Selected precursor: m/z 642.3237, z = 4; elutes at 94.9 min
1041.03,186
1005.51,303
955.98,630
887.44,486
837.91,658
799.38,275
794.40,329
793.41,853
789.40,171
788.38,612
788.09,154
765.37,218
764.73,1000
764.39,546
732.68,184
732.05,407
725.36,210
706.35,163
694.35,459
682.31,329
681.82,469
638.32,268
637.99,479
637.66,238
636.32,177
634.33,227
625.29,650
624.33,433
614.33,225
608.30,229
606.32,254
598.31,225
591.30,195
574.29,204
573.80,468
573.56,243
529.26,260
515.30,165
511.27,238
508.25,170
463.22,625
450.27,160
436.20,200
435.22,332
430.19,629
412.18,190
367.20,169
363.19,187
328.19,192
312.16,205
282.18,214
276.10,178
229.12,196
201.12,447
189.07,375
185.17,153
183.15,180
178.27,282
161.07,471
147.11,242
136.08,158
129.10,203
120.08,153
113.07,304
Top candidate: GMSPLAVHVVNVLGGREEDGWSEK, probability 99%
PTMs: none | Elemental formula: C111H176N32O36S | Calculated monoisotopic mass: 2565.2646 Da | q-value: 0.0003 | Precursor neutral mass: 2565.266 Da | Order taken from the database: G1-M2, N11-V12, L13-W21, S22-E23
Ions assigned:
1041.03,186 y19++
1005.51,303 y18++
955.98,630 y17++
887.44,486 y16++
837.91,658 y15++
799.38,275 ?
794.40,329 ?
793.41,853 b8
789.40,171 ?
788.38,612 y14++
788.09,154 ?
765.37,218 ?
764.73,1000 y21+++ isotope
764.39,546 y21+++
732.68,184 ?
732.05,407 y20+++
725.36,210 ?
706.35,163 ?
694.35,459 y19+++
682.31,329 ?
681.82,469 y12++
638.32,268 ?
637.99,479 y17+++ isotope
637.66,238 y17+++
636.32,177 ?
634.33,227 ?
625.29,650 ?
624.33,433 ?
614.33,225 ?
608.30,229 ?
606.32,254 ?
598.31,225 ?
591.30,195 ?
574.29,204 ?
573.80,468 ?
573.56,243 ?
529.26,260 ?
515.30,165 ?
511.27,238 ?
508.25,170 ?
463.22,625 ?
450.27,160 ?
436.20,200 ?
435.22,332 ?
430.19,629 ?
412.18,190 ?
367.20,169 ?
363.19,187 y3
328.19,192 ?
312.16,205 ?
282.18,214 internal PLA
276.10,178 b3
229.12,196 ?
201.12,447 ?
189.07,375 b2
185.17,153 ?
183.15,180 ?
178.27,282 ?
161.07,471 a2
147.11,242 y1
136.08,158 ?
129.10,203 y1-H2O
120.08,153 ?
113.07,304 ?

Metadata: For digestion, trypsin was used. Ions fragmented via HCD.